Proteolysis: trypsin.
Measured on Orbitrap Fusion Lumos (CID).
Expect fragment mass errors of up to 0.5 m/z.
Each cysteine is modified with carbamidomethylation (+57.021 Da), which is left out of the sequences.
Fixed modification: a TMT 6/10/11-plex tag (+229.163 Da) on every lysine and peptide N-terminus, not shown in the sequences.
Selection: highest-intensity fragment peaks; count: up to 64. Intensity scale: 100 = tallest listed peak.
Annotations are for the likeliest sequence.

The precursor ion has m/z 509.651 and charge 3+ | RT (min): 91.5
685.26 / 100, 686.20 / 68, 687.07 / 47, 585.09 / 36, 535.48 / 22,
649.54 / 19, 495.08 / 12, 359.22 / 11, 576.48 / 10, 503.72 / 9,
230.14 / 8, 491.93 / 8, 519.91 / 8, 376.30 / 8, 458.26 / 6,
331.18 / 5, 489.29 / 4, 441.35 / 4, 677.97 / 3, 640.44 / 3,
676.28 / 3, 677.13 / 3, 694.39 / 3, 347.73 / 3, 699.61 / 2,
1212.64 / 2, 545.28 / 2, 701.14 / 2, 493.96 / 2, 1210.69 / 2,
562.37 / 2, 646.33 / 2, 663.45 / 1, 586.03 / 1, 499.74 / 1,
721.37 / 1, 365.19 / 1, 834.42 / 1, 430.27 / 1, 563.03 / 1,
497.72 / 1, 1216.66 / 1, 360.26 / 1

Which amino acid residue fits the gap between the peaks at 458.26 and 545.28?
The difference is 87.02, which corresponds to serine (S), residue mass 87.03.

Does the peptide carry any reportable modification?
No, none to report.

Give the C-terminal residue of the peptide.
Lysine, written K.

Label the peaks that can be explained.
376.30 (y1), 489.29 (y2), 491.93 (y6(2+)), 535.48 (y7(2+)), 458.26 (b2), 230.14 (b2(2+)), 545.28 (b3), 519.91 (b7(2+)), 359.22 (y1-NH3), 576.48 (y3 or b8(2+)), 503.72 (precursor-H2O(3+)), 360.26 (y1-NH3 13C)

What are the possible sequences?
DLSRHISLK 98%

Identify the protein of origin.
Zinc finger protein 106 (Znf106, O88466), residues 748 to 756; it is shared, with other genes numbering 1.

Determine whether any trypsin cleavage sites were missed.
Cleavage was missed after R4, for a total of 1.